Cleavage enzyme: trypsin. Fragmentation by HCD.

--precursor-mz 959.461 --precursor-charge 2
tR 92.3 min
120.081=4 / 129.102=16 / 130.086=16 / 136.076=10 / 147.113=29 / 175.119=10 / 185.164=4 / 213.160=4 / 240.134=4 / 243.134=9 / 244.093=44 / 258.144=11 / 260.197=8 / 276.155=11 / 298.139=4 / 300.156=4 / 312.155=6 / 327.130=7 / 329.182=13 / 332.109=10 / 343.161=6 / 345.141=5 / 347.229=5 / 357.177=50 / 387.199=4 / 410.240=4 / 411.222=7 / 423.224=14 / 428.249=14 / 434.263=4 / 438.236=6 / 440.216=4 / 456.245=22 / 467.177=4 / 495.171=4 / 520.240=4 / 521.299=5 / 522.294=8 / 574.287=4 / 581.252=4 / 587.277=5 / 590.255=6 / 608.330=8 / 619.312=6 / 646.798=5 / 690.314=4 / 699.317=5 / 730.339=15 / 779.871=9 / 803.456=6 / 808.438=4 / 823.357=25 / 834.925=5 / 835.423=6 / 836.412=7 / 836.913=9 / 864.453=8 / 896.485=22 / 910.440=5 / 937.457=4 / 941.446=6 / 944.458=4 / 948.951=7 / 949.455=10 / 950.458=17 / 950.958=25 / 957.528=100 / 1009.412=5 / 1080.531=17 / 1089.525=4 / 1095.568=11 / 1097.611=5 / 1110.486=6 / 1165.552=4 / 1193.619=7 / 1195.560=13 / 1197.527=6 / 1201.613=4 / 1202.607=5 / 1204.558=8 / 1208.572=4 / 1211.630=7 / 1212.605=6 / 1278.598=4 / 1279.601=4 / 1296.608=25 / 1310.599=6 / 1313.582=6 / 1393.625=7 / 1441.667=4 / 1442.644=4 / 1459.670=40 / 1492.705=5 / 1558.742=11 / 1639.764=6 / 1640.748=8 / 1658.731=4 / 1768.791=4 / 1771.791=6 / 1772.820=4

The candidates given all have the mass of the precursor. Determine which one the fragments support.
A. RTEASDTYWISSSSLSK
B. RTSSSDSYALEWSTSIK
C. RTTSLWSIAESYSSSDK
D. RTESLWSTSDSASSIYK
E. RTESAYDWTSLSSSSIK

Option E: RTESAYDWTSLSSSSIK.

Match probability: 99%
Labelled peaks:
mz,ion
129.102,y1-18
130.086,y1-17
136.076,imm Y
147.113,y1
260.197,y2
347.229,y3
387.199,b3
434.263,y4
521.299,y5
590.255,b10-18(2+)
608.330,y6
646.798,b11-18(2+)
690.314,b6-18
699.317,b12(2+)
808.438,y8
823.357,b7
950.458,prec-18(2+)
950.958,prec-17(2+)
1095.568,y10
1110.486,b9
1197.527,b10
1310.599,b11
1658.731,b15
Further peaks fit a co-eluting peptide: GGELVYTDSEARDVFEK, 2+, precursor 957.96. Ions: b3 244.093, y2 276.155, b4 357.177, y3 423.224, b5 456.245, y4 522.294, b6 619.312, y7 864.453, y9 1080.531, y10 1195.560, b12 1278.598, y11 1296.608, b13 1393.625, y12 1459.670, y13 1558.742, b15 1639.764, b16 1768.791